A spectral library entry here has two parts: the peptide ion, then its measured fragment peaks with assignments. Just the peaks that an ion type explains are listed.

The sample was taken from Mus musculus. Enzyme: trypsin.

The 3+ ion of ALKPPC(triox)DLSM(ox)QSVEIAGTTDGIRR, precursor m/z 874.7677
101.071:6 <immonium Q>
157.134:13 <a2>
175.119:16 <y1>
185.128:6 <b2>
251.166:10 <y4²⁺>
313.222:7 <b3>
438.239:5 <y8²⁺>
461.133:29 <internal PPC(triox)D>
473.756:13 <y9²⁺>
501.325:30 <y4>
530.298:7 <y10²⁺>
574.218:10 <internal PPC(triox)DL>
594.817:8 <y11²⁺>
644.352:6 <y12²⁺>
661.248:6 <internal PPC(triox)DLS>
687.872:10 <y13²⁺>
751.896:10 <y14²⁺>
793.422:10 <y15-CH4SO²⁺>
825.432:15 <y15²⁺>
836.933:24 <y16-CH4SO²⁺>
858.447:6 <y8-NH3>
859.913:5 <y16-H2O²⁺>
868.931:43 <y16²⁺>
893.480:25 <y17-CH4SO²⁺>
925.475:38 <y17²⁺>
946.510:5 <y9>
950.993:12 <y18-CH4SO²⁺>
982.985:17 <y18²⁺>
1026.481:5 <y19-CH4SO²⁺>
1058.494:9 <y19²⁺>
1075.015:5 <y20-CH4SO²⁺>
1107.021:9 <y20²⁺>
1123.541:57 <y21-CH4SO²⁺>
1146.533:8 <b22²⁺>
1155.542:100 <y21²⁺>
Confidence: 0.90

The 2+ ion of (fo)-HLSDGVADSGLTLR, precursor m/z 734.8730
110.072:44 <immonium H>
138.066:7 <a1>
166.061:100 <b1>
175.118:21 <y1>
201.123:6 <internal LS>
251.149:28 <a2>
261.134:6 <b2-H2O>
279.145:45 <b2>
338.183:7 <a3>
348.165:12 <b3-H2O>
366.177:14 <b3>
389.250:6 <y3>
463.194:11 <b4-H2O>
481.200:15 <b4>
520.215:6 <b5-H2O>
538.226:20 <b5>
609.303:12 <a6>
619.284:5 <b6-H2O>
637.294:9 <b6>
646.387:44 <y6>
725.867:47 <parent-H2O²⁺>
761.414:15 <y7>
805.347:5 <b8-H2O>
832.451:42 <y8>
931.517:9 <y9>
988.543:43 <y10>
1103.568:25 <y11>
1190.600:84 <y12>
1303.685:13 <y13>
Confidence: 0.90